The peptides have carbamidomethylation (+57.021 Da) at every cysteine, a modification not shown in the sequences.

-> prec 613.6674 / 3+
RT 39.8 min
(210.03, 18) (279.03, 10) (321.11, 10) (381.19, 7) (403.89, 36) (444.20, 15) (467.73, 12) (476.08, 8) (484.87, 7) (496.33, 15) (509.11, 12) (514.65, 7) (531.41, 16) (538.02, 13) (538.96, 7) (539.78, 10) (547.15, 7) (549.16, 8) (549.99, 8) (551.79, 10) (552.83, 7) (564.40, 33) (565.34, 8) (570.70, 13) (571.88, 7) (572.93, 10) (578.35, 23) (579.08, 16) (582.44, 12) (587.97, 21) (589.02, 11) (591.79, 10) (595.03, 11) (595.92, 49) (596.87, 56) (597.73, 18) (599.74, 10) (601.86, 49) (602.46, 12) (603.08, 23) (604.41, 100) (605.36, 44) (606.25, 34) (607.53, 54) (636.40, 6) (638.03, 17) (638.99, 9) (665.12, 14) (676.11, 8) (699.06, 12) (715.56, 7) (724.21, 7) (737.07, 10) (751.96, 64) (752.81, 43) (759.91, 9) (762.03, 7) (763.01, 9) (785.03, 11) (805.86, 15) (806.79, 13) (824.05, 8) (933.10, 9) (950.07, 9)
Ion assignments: 321.11 = y3 +SSK, 564.40 = y6 +TAA, 467.73 = y10^2, 496.33 = y11^2 +G, 539.78 = y12^2 +S, 587.97 = b13^2, 759.91 = b17^2, 715.56 = b16-18^2, 565.34 = y6 isotope
First choice: IPPPSAVVSGPTATTAASSK (probable, 90%)
Chemical formula: C80H135N21O28
Backbone bonds with an ion: 6 of 19
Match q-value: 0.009
Observed mass: 1837.980 Da
Residues the ladder does not order: I1-V8, P11-A13, T15-A17, S18-K20

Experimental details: Untargeted LC-MS runs of samples labelled Opuntia (prickly pear cactus), in two groups coded E and EndoR that were acquired on different occasions. The protease used was trypsin. Fragmentation method: CID. Fragment tolerance: 0.5 m/z.